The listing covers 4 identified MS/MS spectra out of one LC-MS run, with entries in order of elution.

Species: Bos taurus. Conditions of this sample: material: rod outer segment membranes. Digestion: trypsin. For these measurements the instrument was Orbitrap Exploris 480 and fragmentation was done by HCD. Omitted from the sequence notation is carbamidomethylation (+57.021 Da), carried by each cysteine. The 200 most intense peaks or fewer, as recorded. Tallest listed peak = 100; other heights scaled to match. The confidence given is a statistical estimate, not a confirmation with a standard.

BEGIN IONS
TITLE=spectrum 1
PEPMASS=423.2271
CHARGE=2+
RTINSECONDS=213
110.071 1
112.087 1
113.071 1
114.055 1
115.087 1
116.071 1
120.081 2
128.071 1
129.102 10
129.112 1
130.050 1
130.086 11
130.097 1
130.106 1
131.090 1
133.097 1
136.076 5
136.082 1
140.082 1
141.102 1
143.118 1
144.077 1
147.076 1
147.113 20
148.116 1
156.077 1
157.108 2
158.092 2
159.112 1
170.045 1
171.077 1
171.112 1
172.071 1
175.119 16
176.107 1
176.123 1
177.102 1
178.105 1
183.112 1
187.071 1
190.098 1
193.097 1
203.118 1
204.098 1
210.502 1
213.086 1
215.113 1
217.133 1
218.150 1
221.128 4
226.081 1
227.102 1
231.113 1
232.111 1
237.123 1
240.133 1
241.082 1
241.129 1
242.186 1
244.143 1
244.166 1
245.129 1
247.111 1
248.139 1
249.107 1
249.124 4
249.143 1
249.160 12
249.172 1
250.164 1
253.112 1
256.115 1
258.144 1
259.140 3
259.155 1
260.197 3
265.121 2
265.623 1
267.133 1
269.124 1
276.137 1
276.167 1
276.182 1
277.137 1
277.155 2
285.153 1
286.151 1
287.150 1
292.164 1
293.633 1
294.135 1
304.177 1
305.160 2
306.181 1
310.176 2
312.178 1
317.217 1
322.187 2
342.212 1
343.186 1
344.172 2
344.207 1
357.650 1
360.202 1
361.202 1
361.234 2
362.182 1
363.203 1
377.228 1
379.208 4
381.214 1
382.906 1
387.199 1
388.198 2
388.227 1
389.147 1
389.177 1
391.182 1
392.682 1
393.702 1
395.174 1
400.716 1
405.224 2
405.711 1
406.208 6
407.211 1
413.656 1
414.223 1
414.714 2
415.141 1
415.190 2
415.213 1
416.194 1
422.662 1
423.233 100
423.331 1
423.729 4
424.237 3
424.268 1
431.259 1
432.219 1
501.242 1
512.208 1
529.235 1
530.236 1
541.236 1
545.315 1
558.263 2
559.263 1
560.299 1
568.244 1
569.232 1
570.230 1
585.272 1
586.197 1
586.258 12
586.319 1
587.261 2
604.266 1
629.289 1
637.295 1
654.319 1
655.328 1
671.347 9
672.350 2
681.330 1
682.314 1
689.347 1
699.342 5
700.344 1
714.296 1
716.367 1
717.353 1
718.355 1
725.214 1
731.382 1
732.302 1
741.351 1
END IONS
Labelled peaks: y1 +K = 147.11, y2 +L = 260.20, y3 +G = 317.22, y4 +N = 431.26, y5 +E = 560.30, y6 +E = 689.35, b2 +RE = 286.15, b3 +E = 415.19, b4 +N = 529.24, b4 2+ = 265.12, b5 +G = 586.26, b5 2+ = 293.63, b6 +L = 699.34, y1-H2O = 129.10, y1-NH3 = 130.09, y2-H2O = 242.19, b2-NH3 = 269.12, b4-NH3 = 512.21, b4-H2O 2+ = 256.12, b5-H2O = 568.24, b5-NH3 = 569.23, b6-H2O = 681.33, b6-NH3 = 682.31, a1 = 129.11, a3 = 387.20, a4 = 501.24, a5 = 558.26, a6 = 671.35, precursor-H2O 2+ = 414.22, precursor-NH3 2+ = 414.71, int. NGL = 285.15, immonium R-NH3 = 112.09, y1-NH3 M+1 = 131.09, y1 M+1 = 148.12, b4 2+ M+1 = 265.62, b5 2+ M+1 = 294.14, precursor-NH3 2+ M+1 = 415.21, b3 M+1 = 416.19, b4 M+1 = 530.24, a5 M+1 = 559.26, b5-NH3 M+1 = 570.23, b5 M+1 = 587.26, a6 M+1 = 672.35, b6 M+1 = 700.34
First choice: REENGLK
Posterior probability: 99%
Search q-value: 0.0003
Protein match: Glutamine synthetase (GLUL, P15103)
Location: 262-268
Organism: Bos taurus
Cleavage: one end was not made by the enzyme

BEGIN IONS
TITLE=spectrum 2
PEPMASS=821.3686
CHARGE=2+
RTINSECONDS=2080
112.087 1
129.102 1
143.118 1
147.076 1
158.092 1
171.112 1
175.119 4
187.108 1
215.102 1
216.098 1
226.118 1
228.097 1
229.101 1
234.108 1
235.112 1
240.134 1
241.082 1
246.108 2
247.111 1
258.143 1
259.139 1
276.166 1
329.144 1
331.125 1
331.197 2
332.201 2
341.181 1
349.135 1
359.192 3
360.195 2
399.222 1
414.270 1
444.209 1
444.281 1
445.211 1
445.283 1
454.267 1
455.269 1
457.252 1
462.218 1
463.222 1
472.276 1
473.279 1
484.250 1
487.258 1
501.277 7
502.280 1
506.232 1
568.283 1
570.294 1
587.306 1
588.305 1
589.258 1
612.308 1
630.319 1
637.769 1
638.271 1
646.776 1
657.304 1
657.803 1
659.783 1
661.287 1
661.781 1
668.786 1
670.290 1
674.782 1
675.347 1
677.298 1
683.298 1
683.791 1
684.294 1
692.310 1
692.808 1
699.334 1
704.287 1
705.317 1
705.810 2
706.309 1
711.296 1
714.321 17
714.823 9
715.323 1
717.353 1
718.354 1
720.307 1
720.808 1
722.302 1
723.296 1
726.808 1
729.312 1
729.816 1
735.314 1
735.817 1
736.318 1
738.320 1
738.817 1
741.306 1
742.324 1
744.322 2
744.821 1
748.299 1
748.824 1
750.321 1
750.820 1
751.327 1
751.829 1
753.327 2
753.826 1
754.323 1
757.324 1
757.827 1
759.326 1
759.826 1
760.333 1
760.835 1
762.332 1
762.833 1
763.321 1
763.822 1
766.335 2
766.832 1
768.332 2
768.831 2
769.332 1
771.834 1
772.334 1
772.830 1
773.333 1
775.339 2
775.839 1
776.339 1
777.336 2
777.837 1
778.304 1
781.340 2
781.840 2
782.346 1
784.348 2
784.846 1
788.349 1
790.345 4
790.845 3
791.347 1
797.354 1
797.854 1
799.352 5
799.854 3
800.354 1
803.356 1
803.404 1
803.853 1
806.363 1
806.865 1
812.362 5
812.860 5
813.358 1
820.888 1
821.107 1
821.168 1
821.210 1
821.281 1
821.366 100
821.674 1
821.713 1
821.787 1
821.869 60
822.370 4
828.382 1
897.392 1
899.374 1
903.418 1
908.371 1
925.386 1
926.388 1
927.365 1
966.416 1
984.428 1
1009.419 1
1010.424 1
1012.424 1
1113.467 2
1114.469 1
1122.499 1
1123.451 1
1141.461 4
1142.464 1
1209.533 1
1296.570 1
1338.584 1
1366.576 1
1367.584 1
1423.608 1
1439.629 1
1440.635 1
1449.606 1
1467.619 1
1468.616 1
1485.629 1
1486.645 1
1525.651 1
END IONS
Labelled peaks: y1 +R = 175.12, y2 +T = 276.17, y4 +PQ = 501.28, y5 +E = 630.32, y12 2+ = 657.30, y13 2+ +N = 714.32, y14 2+ +D = 771.83, b2 +VD = 215.10, b3 +N = 329.14, b9 = 925.39, b10 +S = 1012.42, b11 +E = 1141.46, b13 +PQ = 1366.58, b14 +T = 1467.62, y1-NH3 = 158.09, y2-NH3 = 259.14, y4-NH3 = 484.25, y5-H2O = 612.31, y9-NH3 = 1009.42, y10-NH3 = 1122.50, y11-NH3 = 1209.53, y12-NH3 = 1296.57, y13-H2O 2+ = 705.32, y13-NH3 2+ = 705.81, y14-NH3 2+ = 763.32, b7-H2O = 699.33, b11-H2O = 1123.45, b14-H2O = 1449.61, a2 = 187.11, a9 = 897.39, a10 = 984.43, a11 = 1113.47, a13 = 1338.58, a14 = 1439.63, precursor-H2O 2+ = 812.36, precursor 2+ = 821.37, int. PQ = 226.12, int. SLTG = 359.19, immonium R-NH3 = 112.09, y4 M+1 = 502.28, y12 2+ M+1 = 657.80, y13-NH3 2+ M+1 = 706.31, y13 2+ M+1 = 714.82, y13 2+ M+2 = 715.32, y14-NH3 2+ M+1 = 763.82, y14 2+ M+1 = 772.33, y14 2+ M+2 = 772.83, y14 2+ M+3 = 773.33, precursor-H2O 2+ M+1 = 812.86, precursor-H2O 2+ M+2 = 813.36, b9 M+1 = 926.39, y9-NH3 M+1 = 1010.42, a11 M+1 = 1114.47, b11 M+1 = 1142.46, b13 M+1 = 1367.58, a14 M+1 = 1440.64, b14 M+1 = 1468.62
First choice: VDNSSLTGESEPQTR with a sodium ion in place of a proton (+21.982 Da); the site is not settled
Posterior probability: 90%

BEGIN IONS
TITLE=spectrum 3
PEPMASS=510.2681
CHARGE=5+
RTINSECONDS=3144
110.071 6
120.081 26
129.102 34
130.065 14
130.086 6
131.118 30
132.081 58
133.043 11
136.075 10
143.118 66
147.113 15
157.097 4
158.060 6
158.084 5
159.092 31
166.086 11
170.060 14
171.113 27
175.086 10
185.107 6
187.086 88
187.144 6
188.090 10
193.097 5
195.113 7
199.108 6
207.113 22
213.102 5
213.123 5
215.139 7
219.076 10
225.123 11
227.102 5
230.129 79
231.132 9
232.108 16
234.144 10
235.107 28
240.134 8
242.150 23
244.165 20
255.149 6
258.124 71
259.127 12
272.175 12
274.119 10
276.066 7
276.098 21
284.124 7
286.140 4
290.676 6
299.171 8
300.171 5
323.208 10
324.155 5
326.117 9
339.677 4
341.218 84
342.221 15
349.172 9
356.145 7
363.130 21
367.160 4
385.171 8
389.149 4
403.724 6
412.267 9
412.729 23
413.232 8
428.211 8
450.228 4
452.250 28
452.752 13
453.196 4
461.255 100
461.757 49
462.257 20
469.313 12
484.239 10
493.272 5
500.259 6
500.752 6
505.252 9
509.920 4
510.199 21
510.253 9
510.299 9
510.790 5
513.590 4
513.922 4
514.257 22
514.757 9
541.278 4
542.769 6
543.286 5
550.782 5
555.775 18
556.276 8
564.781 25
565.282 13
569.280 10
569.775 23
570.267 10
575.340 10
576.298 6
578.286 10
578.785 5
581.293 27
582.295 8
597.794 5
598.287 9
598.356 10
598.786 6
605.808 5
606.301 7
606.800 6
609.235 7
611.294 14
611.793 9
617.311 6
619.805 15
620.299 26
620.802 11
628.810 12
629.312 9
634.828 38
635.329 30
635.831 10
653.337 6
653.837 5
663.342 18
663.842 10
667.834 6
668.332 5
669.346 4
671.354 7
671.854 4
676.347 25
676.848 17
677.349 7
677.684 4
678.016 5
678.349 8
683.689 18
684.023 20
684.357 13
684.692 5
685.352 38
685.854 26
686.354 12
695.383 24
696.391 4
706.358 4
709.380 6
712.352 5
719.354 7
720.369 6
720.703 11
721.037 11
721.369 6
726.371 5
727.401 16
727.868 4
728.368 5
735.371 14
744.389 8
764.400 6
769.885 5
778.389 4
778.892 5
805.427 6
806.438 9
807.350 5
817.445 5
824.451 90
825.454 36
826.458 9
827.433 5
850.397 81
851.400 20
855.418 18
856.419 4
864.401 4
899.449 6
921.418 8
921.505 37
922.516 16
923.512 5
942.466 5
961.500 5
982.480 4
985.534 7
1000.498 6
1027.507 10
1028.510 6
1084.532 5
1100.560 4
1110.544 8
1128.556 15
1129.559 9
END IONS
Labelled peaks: y1 +K = 147.11, y2 +P = 244.17, y3 +P = 341.22, y3 2+ = 171.11, y4 +K = 469.31, y5 +E = 598.36, y6 +E = 727.40, y7 +P = 824.45, y7 2+ = 412.73, y8 +P = 921.51, y8 2+ = 461.26, y10 2+ +ET = 576.30, y12 2+ +PG = 653.34, y20 3+ = 683.69, y21 3+ +Q = 726.37, b2 +AW = 258.12, y1-H2O = 129.10, y1-NH3 = 130.09, y3-H2O = 323.21, y5-H2O 2+ = 290.68, y6-H2O = 709.38, y7-H2O = 806.44, y7-H2O 2+ = 403.72, y8-H2O 2+ = 452.25, a2 = 230.13, int. PGE = 284.12, int. LQG = 299.17, int. PPE = 324.16, int. PEE = 356.15, int. PGET = 385.17, int. PPEE = 453.20, int. HRPA = 462.26, int. PEEK = 484.24, int. PPEEK = 581.29, int. PPEEKP = 678.35, immonium H = 110.07, immonium W = 159.09, a2 M+1 = 231.13, b2 M+1 = 259.13, y3 M+1 = 342.22, y7 2+ M+1 = 413.23, y8-H2O 2+ M+1 = 452.75, y8 2+ M+1 = 461.76, int. PPEEK M+1 = 582.30, y12 2+ M+1 = 653.84, y20 3+ M+1 = 684.02, y20 3+ M+2 = 684.36, y20 3+ M+3 = 684.69, y7 M+1 = 825.45, y7 M+2 = 826.46, y8 M+1 = 922.52, y8 M+2 = 923.51
First choice: AWLQGAGPHRPAPGETPPEEKPPK
Posterior probability: 90%
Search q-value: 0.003
Protein match: Rod outer segment membrane protein 1 (ROM1, P52205)
Location: 322-345
Organism: Bos taurus
Cleavage: one end was not made by the enzyme

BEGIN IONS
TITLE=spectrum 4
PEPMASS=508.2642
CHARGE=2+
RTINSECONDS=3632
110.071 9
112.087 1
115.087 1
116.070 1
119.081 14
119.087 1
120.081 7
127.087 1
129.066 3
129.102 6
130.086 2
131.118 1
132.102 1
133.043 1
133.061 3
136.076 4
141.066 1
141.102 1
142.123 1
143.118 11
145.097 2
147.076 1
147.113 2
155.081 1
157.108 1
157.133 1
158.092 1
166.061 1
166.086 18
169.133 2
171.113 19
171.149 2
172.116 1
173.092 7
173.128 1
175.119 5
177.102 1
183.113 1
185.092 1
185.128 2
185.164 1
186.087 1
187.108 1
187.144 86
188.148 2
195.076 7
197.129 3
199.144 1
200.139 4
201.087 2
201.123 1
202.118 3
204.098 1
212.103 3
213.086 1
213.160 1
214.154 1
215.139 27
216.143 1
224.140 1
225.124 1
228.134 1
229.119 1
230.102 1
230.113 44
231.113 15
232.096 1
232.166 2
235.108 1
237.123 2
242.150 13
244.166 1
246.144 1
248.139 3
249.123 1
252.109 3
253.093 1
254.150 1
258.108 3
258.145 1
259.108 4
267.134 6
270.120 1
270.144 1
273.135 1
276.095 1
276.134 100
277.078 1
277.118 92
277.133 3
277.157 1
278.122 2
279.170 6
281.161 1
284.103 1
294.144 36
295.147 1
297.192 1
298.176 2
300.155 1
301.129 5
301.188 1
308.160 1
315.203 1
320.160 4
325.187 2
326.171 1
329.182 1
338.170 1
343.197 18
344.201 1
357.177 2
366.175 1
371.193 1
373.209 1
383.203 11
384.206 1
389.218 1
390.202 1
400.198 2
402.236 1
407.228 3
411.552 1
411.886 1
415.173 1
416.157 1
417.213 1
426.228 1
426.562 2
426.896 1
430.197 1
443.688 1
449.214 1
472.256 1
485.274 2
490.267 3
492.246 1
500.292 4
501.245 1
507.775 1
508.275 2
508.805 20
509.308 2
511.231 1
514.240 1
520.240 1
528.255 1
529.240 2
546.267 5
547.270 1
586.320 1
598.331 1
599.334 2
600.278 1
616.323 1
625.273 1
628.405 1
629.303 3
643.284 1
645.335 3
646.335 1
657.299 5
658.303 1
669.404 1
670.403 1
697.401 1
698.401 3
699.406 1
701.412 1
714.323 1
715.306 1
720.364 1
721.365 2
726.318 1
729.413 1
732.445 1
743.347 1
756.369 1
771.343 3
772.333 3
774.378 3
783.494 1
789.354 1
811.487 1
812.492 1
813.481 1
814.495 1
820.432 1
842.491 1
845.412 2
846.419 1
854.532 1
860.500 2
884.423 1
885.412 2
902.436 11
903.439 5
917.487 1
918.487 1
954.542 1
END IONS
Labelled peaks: y1 +L = 132.10, y2 +N = 246.14, y3 +H = 383.20, y4 +Y = 546.27, y5 +V = 645.34, y6 +E = 774.38, y7 +A = 845.41, y8 +G = 902.44, b2 +IG = 171.11, b3 +A = 242.15, b4 +E = 371.19, b8 = 884.42, y2-H2O = 228.13, y2-NH3 = 229.12, y3-NH3 = 366.18, y4-H2O = 528.26, y4-NH3 = 529.24, y6-H2O = 756.37, y8-NH3 = 885.41, b3-H2O = 224.14, a2 = 143.12, a3 = 214.15, a4 = 343.20, immonium H = 110.07, immonium Y = 136.08, b2 M+1 = 172.12, a4 M+1 = 344.20, y3 M+1 = 384.21, y4 M+1 = 547.27, y5 M+1 = 646.34, y7 M+1 = 846.42, y8 M+1 = 903.44
First choice: IGAEVYHNL
Posterior probability: 90%
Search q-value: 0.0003
Protein match: Alpha-enolase (ENO1, Q9XSJ4)
Location: 184-192
Organism: Bos taurus
Cleavage: one end was not made by the enzyme